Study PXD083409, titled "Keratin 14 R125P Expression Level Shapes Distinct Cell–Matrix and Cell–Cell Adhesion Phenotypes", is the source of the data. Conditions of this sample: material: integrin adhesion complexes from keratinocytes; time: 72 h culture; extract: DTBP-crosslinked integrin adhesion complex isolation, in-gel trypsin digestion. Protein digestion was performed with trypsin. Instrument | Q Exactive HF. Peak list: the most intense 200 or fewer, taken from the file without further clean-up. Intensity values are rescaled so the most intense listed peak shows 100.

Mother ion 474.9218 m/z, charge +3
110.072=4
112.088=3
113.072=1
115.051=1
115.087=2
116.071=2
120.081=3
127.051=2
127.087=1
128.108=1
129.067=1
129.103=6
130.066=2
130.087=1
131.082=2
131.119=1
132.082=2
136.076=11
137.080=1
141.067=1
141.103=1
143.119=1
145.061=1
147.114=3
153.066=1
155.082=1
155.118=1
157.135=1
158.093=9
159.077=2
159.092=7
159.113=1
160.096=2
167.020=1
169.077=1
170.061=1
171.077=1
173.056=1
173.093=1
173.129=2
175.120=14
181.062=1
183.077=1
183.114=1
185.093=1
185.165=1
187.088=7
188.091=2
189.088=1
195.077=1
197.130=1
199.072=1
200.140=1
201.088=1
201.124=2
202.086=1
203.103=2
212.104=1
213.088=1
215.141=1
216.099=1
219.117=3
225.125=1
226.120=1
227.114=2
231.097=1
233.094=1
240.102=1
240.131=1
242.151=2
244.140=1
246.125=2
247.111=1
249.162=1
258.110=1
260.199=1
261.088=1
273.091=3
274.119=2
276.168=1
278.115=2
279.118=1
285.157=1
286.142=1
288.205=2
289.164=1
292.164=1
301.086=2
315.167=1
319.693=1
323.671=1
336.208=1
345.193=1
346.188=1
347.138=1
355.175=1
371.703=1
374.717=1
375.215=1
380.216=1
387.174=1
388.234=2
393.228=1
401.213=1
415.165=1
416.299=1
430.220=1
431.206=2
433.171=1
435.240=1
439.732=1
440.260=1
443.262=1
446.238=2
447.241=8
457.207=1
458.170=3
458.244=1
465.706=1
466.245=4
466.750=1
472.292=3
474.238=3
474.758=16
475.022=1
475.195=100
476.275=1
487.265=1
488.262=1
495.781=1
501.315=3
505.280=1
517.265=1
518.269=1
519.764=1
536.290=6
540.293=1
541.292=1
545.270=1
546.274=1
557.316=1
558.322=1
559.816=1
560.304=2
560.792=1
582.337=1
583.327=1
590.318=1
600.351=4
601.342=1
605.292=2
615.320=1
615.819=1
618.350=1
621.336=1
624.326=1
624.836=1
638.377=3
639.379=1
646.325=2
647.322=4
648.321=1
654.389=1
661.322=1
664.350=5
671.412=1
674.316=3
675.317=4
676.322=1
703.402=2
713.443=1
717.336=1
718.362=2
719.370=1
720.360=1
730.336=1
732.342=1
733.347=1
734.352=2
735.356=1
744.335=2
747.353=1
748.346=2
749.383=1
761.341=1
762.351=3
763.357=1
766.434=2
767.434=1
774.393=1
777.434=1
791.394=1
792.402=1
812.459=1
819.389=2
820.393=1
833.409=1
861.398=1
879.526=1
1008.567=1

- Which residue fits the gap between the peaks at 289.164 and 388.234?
  With a residue mass of 99.068, valine (V) matches the gap of 99.070.

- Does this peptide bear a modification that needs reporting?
  Nope.

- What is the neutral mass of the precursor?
  It comes to 1421.744 Da, via (m/z − 1.00728) × 3.

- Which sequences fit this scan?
  ASQQEIQHIVNR
ID confidence: 0.99

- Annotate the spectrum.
  Imm-H at 110.07, Imm-R-NH3 at 112.09, a2+ at 131.08, b2-H2O+ at 141.07, y1-NH3+ at 158.09, b2+ at 159.08, y1+ at 175.12, y2+ at 289.16, y5++ at 319.69, y3+ at 388.23, y7++ at 440.26, y8-H2O++ at 495.78, y4+ at 501.32, y9-H2O++ at 559.82, y9-NH3++ at 560.30, y10-NH3++ at 624.33, y5+ at 638.38, y5+ 13C at 639.38, y6+ at 766.43, y6+ 13C at 767.43, y7+ at 879.53, y8+ at 1008.57

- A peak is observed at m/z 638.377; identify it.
  At m/z 638.377 the ion is y5+, which denotes the last 5 residues (HIVNR), charge 1+.

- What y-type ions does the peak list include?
  y1, y2, y3, y4, y5, y6, y7 and y8.